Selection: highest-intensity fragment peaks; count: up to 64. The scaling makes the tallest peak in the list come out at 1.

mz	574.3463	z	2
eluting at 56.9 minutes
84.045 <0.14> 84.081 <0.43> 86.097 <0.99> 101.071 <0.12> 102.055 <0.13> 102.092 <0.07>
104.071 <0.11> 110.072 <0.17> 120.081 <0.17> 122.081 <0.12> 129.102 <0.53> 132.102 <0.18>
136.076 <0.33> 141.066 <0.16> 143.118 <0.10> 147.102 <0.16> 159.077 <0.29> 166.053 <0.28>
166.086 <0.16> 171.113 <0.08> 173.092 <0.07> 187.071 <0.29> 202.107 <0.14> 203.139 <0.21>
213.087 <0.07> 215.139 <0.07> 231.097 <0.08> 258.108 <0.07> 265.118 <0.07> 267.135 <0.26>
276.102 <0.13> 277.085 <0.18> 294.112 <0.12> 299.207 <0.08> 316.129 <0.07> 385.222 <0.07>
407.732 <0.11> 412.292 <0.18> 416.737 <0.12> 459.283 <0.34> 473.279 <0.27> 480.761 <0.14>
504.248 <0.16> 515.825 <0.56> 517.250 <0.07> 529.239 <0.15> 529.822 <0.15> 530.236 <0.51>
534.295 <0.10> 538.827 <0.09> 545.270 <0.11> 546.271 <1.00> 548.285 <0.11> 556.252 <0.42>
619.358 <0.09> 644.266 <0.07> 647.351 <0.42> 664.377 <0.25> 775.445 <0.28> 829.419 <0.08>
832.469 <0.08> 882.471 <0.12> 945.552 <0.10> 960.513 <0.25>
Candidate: REVYVKGLLA
Reliability: high, 99%
Mods: none
Chemical formula: C53H90N14O14
Monoisotopic mass: 1146.6761 Da
Explained intensity: 33%
Bond coverage: 7 of 9
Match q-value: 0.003
Source protein: Centrosomal protein of 55 kDa (CEP55, Q53EZ4)
Position in protein: 191-200
Organism: Homo sapiens
Residues the ladder does not order: R1-V3
Interpreted peaks: imm. L/I 86.097; imm. K-NH3 84.081; b(5) 647.351; imm. Y 136.076; b(6) 775.445; b(8)²⁺ 473.279; y(2) 203.139; internal-KGLL 412.292; b(9)²⁺ 529.822; imm. E-H2O 84.045; imm. E 102.055; b(7)²⁺ 416.737; b(4) 548.285; b(7)-H2O²⁺ 407.732; b(8) 945.552; a(5) 619.358; b(7) 832.469; internal-KGL 299.207; b(3) 385.222

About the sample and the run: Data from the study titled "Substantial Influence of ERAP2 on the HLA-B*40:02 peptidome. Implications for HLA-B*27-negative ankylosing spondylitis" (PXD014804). Sample source (organism): Homo sapiens. Enzyme: none (no digestion step). Acquisition details: instrument Q Exactive, fragmentation HCD.